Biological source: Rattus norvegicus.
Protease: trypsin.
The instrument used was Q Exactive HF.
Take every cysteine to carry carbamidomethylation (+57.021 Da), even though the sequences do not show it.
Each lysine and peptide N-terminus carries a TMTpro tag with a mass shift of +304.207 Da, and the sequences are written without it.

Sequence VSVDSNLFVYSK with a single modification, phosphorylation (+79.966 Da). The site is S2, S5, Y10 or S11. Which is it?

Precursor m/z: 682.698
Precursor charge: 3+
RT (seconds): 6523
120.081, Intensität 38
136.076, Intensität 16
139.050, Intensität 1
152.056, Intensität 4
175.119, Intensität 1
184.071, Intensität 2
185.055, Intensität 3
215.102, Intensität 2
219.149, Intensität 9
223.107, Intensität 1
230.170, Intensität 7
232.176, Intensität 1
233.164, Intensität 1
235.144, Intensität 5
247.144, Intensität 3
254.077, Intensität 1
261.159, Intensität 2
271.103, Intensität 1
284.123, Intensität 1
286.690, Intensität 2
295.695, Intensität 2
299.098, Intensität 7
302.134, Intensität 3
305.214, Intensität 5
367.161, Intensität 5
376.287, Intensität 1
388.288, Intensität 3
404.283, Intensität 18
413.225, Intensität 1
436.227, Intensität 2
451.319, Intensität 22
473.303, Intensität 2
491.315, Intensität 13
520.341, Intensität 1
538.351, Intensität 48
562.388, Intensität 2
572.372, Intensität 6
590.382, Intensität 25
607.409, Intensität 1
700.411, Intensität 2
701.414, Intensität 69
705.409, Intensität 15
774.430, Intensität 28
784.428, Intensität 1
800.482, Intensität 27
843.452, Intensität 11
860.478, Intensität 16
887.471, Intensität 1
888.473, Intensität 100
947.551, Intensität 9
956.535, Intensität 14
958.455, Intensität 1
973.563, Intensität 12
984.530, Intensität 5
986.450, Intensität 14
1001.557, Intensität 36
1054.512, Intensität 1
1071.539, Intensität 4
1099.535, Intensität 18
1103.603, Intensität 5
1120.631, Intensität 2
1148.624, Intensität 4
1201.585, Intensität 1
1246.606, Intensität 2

b2 at 491.315, b3 at 590.382 and b4 at 705.409 will fit S5 but will not fit S2. Compatible with y3 at 701.414, y4 at 800.482 and b7 at 1099.535: S5. Not compatible: Y10. Putting the modification on S5 matches y2 at 538.351, y3 at 701.414 and y4 at 800.482; putting it on S11 does not. S5 carries the modification: VSVDS(ph)NLFVYSK.

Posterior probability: 99%
Ions assigned: 120.08: imm(F), 136.08: imm(Y), 215.10: int VD, 219.15: int FV-CO, 233.16: int LF-CO, 247.14: int FV, 261.16: int LF, 284.12: int SVD-H2O, 302.13: int SVD, 305.21: whole tag, 376.29: a1, 404.28: b1, 451.32: y1, 473.30: b2-H2O, 491.32: b2, 520.34: y2-H2O, 538.35: y2, 562.39: a3, 572.37: b3-H2O, 590.38: b3, 701.41: y3, 705.41: b4, 774.43: b5-H3PO4, 800.48: y4, 888.47: b6-H3PO4, 947.55: y5, 958.46: a6, 986.45: b6, 1001.56: b7-H3PO4, 1071.54: a7, 1099.54: b7, 1148.62: b8-H3PO4, 1246.61: b8